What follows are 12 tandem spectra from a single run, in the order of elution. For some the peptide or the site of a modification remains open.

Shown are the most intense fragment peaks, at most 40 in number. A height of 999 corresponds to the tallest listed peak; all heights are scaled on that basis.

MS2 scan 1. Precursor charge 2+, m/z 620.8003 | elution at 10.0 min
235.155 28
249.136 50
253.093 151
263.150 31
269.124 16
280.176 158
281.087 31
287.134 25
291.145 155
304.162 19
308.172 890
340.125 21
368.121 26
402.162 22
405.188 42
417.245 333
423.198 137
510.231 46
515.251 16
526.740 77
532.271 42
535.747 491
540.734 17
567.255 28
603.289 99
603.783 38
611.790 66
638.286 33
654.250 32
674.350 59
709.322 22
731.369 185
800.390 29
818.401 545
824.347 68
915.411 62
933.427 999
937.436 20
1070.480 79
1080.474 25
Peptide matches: {"K(+42.01)HDSGAADLER": "near certain, 98%"}
Backbone bonds with an ion: 9 of 10
Protein match: Huntingtin-interacting protein K (HYPK, Q9NX55)
Fragment matches:
* 253.093 = internal-HD
* 280.176 = a2
* 287.134 = y2-NH3
* 291.145 = b2-NH3
* 304.162 = y2
* 308.172 = b2
* 340.125 = internal-HDS
* 405.188 = b3-H2O
* 417.245 = y3
* 423.198 = b3
* 510.231 = b4
* 515.251 = y4-NH3
* 526.740 = y10-H2O^2
* 532.271 = y4
* 535.747 = y10^2
* 567.255 = b5
* 611.790 = p-H2O^2
* 638.286 = b6
* 674.350 = y6
* 709.322 = b7
* 731.369 = y7
* 800.390 = y8-H2O
* 818.401 = y8
* 824.347 = b8
* 915.411 = y9-H2O
* 933.427 = y9
* 937.436 = b9
* 1070.480 = y10

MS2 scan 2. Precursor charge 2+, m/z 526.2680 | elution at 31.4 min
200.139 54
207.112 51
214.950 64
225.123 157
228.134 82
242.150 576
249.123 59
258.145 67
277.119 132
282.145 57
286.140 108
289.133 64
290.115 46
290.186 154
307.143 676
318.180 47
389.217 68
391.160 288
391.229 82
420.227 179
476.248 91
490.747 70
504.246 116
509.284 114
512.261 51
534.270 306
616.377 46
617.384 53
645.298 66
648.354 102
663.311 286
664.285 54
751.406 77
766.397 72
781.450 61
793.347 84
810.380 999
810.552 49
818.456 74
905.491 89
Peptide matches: {"AK(+42.01)FENLC(+57.02)K": "near certain, 99%"}
Backbone bonds with an ion: 6 of 7
Fragment matches:
* 200.139 = internal-NL-CO
* 225.123 = b2-NH3
* 228.134 = internal-NL
* 242.150 = b2
* 249.123 = internal-FE-CO
* 277.119 = internal-FE
* 289.133 = y2-H2O
* 290.115 = y2-NH3
* 290.186 = internal-K(+42.01)F-CO
* 307.143 = y2
* 318.180 = internal-K(+42.01)F
* 389.217 = b3
* 391.160 = internal-FEN
* 420.227 = y3
* 490.747 = y7^2
* 504.246 = internal-FENL
* 534.270 = y4
* 645.298 = y5-H2O
* 663.311 = y5
* 793.347 = y6-NH3
* 810.380 = y6

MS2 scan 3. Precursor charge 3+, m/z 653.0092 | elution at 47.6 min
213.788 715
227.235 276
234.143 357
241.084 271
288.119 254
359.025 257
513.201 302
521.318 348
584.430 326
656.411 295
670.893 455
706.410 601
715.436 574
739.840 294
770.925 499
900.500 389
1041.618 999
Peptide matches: {"SAEEEAADLPTKPTK(+42.01)ISK": "very likely, 85%"}
Backbone bonds with an ion: 7 of 17
Protein match: PEST proteolytic signal-containing nuclear protein (PCNP, Q8WW12)
Fragment matches:
* 234.143 = y2
* 288.119 = b3
* 521.318 = y9^2
* 670.893 = y12^2
* 706.410 = y13^2
* 715.436 = y6
* 770.925 = y14^2
* 1041.618 = y9

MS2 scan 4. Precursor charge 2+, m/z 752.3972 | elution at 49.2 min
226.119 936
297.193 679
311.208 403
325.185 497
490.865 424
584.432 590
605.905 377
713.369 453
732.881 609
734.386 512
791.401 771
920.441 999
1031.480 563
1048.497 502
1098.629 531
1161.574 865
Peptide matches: {"VGSVLQEGC(+57.02)GK(+42.01)ISK": "very likely, 85%"}
Backbone bonds with an ion: 5 of 13
Protein match: Succinate dehydrogenase [ubiquinone] flavoprotein subunit, mitochondrial (SDHA, P31040)
Fragment matches:
* 226.119 = b3-H2O
* 325.185 = b4-H2O
* 713.369 = b7
* 734.386 = y6
* 791.401 = y7
* 920.441 = y8
* 1031.480 = y9-NH3
* 1048.497 = y9
* 1161.574 = y10

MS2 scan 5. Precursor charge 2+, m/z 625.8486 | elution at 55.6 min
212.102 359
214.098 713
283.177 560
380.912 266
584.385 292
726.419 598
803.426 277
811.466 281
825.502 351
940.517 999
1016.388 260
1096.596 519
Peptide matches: {"GPGVDVNLK(+42.01)GPR": "very likely, 90%"}
Backbone bonds with an ion: 5 of 11
Protein match: Neuroblast differentiation-associated protein AHNAK (AHNAK, Q09666)
Fragment matches:
* 212.102 = b3
* 726.419 = y6
* 825.502 = y7
* 940.517 = y8
* 1096.596 = y10

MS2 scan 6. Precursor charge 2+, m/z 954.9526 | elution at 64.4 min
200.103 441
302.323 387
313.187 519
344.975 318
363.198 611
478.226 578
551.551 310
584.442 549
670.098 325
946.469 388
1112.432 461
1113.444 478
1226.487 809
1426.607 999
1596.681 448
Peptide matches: {"QAIK(+42.01)SLNFQEDDDTSR": "very likely, 90%"}
Backbone bonds with an ion: 6 of 15
Protein match: Phosphorylated adapter RNA export protein (PHAX, Q9H814)
Fragment matches:
* 200.103 = b2
* 313.187 = b3
* 363.198 = y3
* 478.226 = y4
* 1226.487 = y10
* 1426.607 = y12

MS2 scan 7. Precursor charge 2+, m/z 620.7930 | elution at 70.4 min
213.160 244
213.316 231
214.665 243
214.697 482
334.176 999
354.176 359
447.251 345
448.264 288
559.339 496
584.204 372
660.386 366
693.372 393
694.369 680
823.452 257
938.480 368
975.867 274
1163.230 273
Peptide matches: {"(+42.01)-MEDYTK(+42.01)IEK": "likely, 80%", "(+42.01)-MEDYTKIEK(+42.01)": "long shot, 20%"}
Protein match: Cyclin-dependent kinase 1 (CDK1, P06493)
Fragment matches for the first candidate:
* 559.339 = y4
* 660.386 = y5
* 823.452 = y6
* 938.480 = y7

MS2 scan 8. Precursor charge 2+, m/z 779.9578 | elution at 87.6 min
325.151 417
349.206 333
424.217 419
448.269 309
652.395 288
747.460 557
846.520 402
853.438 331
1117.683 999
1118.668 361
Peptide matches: {"SGPTVTK(+42.01)VVTVVTTK": "very likely, 90%"}
Backbone bonds with an ion: 5 of 14
Protein match: Probable ATP-dependent RNA helicase DDX46 (DDX46, Q7L014)
Fragment matches:
* 325.151 = b4-H2O
* 349.206 = y3
* 424.217 = b5-H2O
* 448.269 = y4
* 747.460 = y7
* 846.520 = y8
* 1117.683 = y10

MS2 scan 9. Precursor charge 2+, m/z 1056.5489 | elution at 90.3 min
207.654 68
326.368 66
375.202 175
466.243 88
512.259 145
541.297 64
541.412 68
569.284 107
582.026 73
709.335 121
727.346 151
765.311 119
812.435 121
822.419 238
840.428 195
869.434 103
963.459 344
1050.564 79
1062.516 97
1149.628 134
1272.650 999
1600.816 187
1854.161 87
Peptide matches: {"FGK(+42.01)HGGTIPIVPTAEFQDR": "very likely, 85%"}
Backbone bonds with an ion: 7 of 18
Protein match: Glutamate dehydrogenase 1, mitochondrial (GLUD1, P00367)
Fragment matches:
* 375.202 = b3
* 512.259 = b4
* 569.284 = b5
* 709.335 = b7-H2O
* 727.346 = b7
* 812.435 = a8
* 822.419 = b8-H2O
* 840.428 = b8
* 869.434 = y16^2
* 963.459 = y8
* 1050.564 = b10
* 1062.516 = y9
* 1149.628 = b11
* 1272.650 = y11
* 1600.816 = y15

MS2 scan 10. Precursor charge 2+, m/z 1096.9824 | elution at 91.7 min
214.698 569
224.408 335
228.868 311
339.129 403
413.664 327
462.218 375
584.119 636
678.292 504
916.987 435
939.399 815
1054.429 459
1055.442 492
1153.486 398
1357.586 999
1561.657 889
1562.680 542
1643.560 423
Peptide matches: {"ETGSSK(+42.01)GFGFVDFNSEEDAK": "very likely, 90%"}
Backbone bonds with an ion: 6 of 19
Protein match: Nucleolin (NCL, P19338)
Fragment matches:
* 462.218 = y4
* 678.292 = y6
* 939.399 = y8
* 1054.429 = y9
* 1055.442 = y9 iso1
* 1153.486 = y10
* 1357.586 = y12

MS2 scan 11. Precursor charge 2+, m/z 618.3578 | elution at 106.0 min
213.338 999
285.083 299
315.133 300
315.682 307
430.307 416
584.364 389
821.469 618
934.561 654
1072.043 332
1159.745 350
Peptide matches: {"MK(+42.01)LDYILGLK": "very likely, 90%"}
Backbone bonds with an ion: 3 of 9
Protein match: Small ribosomal subunit protein uS4 (RPS9, P46781)
Fragment matches:
* 430.307 = y4
* 821.469 = y7
* 934.561 = y8

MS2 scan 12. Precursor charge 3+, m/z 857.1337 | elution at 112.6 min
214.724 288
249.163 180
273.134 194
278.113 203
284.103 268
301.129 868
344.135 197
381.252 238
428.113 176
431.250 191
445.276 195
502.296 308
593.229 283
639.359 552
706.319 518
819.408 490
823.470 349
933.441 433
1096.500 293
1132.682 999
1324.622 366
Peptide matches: {"YHYELLNYIDLPVLAIHGK(+42.01)QK": "near certain, 99%"}
Backbone bonds with an ion: 12 of 20
Protein match: ATP-dependent RNA helicase DDX18 (DDX18, Q9NVP1)
Fragment matches:
* 273.134 = a2
* 278.113 = internal-NY
* 301.129 = b2
* 381.252 = internal-PVLA
* 445.276 = y3
* 502.296 = y4
* 593.229 = b4
* 639.359 = y5
* 706.319 = b5
* 819.408 = b6
* 823.470 = y7
* 933.441 = b7
* 1096.500 = b8
* 1132.682 = y10
* 1324.622 = b10

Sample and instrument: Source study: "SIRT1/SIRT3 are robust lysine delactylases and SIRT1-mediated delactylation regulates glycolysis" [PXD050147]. Taxon: Homo sapiens. Protein digestion was performed with trypsin. Note that the data were acquired on Q Exactive HF with HCD fragmentation.